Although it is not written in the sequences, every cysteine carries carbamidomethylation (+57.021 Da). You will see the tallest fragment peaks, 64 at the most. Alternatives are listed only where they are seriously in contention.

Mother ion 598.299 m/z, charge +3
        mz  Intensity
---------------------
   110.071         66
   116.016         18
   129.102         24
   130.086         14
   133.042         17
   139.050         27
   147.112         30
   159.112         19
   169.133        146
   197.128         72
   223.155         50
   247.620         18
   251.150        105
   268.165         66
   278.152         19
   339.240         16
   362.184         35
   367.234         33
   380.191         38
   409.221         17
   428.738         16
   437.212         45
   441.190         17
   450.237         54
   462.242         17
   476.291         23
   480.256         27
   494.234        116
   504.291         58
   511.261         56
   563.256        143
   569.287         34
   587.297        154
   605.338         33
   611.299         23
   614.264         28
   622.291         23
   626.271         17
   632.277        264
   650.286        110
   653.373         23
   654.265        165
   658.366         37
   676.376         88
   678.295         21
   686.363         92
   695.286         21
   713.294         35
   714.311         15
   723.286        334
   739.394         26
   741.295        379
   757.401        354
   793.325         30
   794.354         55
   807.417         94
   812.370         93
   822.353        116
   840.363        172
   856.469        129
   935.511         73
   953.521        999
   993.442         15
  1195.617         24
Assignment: HLEGGCSVPVAVHTAMK, probability 99%
Modified residues: only the fixed ones
Formula: C76H125N23O23S2
Intensity explained: 77%
Bond coverage: 14 of 16
Precursor neutral mass: 1791.875 Da
Fragment matches: y1 at 147.112, y2 at 278.152, y4 at 450.237, y5 at 587.297, y6 at 686.363, y7 at 757.401, y8 at 856.469, y8++ at 428.738, y9 at 953.521, b2 at 251.150, b3 at 380.191, b4 at 437.212, b5 at 494.234, b5++ at 247.620, b6 at 654.265, b7 at 741.295, b8 at 840.363, y1-H2O at 129.102, y1-NH3 at 130.086, y5-H2O at 569.287, y7-H2O at 739.394, y9-H2O at 935.511, b3-H2O at 362.184, b7-H2O at 723.286, b8-H2O at 822.353, a2 at 223.155, a4 at 409.221, a6 at 626.271, a8 at 812.370, int VP-CO at 169.133, int VP at 197.128, int PVA at 268.165, int VPVA at 367.234, int HTAM at 441.190, int PVAVH at 504.291, int PVAVHT at 605.338, Imm-H at 110.071, Imm-C(cam) at 133.042

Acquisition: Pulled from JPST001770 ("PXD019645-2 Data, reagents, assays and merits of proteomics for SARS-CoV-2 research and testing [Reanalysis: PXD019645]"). Digest: trypsin. Run on Orbitrap Fusion Lumos.